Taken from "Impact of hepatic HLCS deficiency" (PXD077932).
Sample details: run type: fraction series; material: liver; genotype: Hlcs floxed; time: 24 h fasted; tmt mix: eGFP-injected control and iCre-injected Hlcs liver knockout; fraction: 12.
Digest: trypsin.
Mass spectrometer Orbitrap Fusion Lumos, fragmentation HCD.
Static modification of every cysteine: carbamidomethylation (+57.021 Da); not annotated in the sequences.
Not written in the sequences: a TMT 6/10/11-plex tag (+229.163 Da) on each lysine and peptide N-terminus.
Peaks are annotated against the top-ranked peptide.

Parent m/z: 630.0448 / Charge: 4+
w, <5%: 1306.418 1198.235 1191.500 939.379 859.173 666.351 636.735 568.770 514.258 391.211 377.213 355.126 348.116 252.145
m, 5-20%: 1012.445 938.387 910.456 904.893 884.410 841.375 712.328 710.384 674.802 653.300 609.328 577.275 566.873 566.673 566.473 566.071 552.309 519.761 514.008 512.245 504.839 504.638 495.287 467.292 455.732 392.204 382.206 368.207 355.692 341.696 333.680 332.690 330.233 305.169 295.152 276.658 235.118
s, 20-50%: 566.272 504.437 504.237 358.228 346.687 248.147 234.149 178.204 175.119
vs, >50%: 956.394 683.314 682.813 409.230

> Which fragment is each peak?
175.119 y1, 409.230 y3, 653.300 y5, 682.813 y11^2, 358.228 b2, 495.287 b3, 248.147 b3^2, 552.309 b4, 276.658 b4^2, 609.328 b5, 305.169 b5^2, 710.384 b6, 355.692 b6^2, 391.211 b7^2, 910.456 b8, 455.732 b8^2, 519.761 b9^2, 577.275 b10^2, 295.152 y2-NH3, 392.204 y3-NH3, 346.687 b6-H2O^2, 382.206 b7-H2O^2, 330.233 a2, 467.292 a3, 235.118 int PH, 512.245 int PREE, 712.328 int PREEAE, 683.314 y11^2 M+1

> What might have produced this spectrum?
GAHGGTAEQDPREEAEEDPHR
Certainty: 99%

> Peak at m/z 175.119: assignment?
The annotation at m/z 175.119 is y1, which stands for the last residue (R), charge 1+.

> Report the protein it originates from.
Band 4.1-like protein 2 (Epb41l2, O70318), residues 811 to 831.

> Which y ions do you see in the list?
y1, y3, y5 and y11.